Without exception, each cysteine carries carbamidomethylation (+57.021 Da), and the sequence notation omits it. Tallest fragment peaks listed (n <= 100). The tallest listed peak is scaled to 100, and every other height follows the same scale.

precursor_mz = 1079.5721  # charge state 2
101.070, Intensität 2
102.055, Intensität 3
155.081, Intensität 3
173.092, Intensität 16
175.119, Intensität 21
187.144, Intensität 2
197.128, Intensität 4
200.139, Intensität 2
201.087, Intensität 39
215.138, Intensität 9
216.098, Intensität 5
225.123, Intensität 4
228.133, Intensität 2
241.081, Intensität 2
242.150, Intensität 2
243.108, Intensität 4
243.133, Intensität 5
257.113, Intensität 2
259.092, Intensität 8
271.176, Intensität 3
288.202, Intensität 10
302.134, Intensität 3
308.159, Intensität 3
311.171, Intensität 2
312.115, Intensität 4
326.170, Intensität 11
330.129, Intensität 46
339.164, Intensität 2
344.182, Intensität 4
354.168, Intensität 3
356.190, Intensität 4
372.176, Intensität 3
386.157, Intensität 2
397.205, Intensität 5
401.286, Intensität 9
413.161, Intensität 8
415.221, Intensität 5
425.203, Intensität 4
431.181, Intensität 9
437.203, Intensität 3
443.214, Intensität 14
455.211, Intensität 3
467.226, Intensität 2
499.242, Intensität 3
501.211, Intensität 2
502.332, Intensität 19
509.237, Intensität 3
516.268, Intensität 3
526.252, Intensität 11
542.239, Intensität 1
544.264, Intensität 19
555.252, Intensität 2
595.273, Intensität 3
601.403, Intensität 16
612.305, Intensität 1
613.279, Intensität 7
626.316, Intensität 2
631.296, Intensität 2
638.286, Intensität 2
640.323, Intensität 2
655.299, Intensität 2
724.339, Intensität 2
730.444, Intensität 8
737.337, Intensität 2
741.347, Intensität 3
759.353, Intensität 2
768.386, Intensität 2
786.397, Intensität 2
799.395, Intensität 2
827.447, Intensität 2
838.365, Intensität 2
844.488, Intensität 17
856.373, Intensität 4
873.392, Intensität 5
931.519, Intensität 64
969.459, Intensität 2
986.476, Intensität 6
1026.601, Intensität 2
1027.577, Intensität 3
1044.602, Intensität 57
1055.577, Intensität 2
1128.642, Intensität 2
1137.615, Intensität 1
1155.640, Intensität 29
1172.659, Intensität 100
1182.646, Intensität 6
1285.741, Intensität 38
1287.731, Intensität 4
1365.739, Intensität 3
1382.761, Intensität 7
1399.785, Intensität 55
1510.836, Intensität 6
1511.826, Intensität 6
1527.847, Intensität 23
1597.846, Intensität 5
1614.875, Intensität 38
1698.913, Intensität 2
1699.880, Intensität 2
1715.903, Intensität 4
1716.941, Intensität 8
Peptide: AEELTSQNIQLSNEVTLLR
Chance of being right: 99%
Elemental formula: C91H156N26O34
Theoretical neutral mass: 2157.1277 Da
Error: +0.9 ppm
Backbone bonds with an ion: 17 of 18
Neutral mass: 2157.130 Da
Residues whose order the peaks leave open: A1-E2
Assigned peaks: 175.119 is y1 | 288.202 is y2 | 401.286 is y3 | 502.332 is y4 | 601.403 is y5 | 730.444 is y6 | 844.488 is y7 | 931.519 is y8 | 1044.602 is y9 | 1172.659 is y10 | 1285.741 is y11 | 1399.785 is y12 | 1527.847 is y13 | 1614.875 is y14 | 201.087 is b2 | 330.129 is b3 | 443.214 is b4 | 544.264 is b5 | 631.296 is b6 | 759.353 is b7 | 873.392 is b8 | 986.476 is b9 | 271.176 is y2-NH3 | 1027.577 is y9-NH3 | 1155.640 is y10-NH3 | 1382.761 is y12-NH3 | 1597.846 is y14-NH3 | 1698.913 is y15-NH3 | 312.115 is b3-H2O | 425.203 is b4-H2O | 526.252 is b5-H2O | 613.279 is b6-H2O | 856.373 is b8-NH3 | 969.459 is b9-NH3 | 173.092 is a2 | 302.134 is a3 | 415.221 is a4 | 516.268 is a5 | 187.144 is int. LT-CO | 197.128 is int. LT-H2O | 200.139 is int. NI-CO | 215.138 is int. LT | 216.098 is int. SQ | 225.123 is int. EL-H2O | 228.133 is int. NI | 241.081 is int. EE-H2O | 242.150 is int. IQ | 243.108 is int. QN | 243.133 is int. EL | 259.092 is int. EE | 326.170 is int. ELT-H2O | 344.182 is int. ELT | 356.190 is int. QNI | 372.176 is int. EEL | 101.070 is Imm-Q | 102.055 is Imm-E

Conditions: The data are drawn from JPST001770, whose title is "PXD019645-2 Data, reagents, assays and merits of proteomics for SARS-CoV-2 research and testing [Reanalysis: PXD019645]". The peptides come from proteins digested with trypsin. Instrument for these spectra: Orbitrap Fusion Lumos.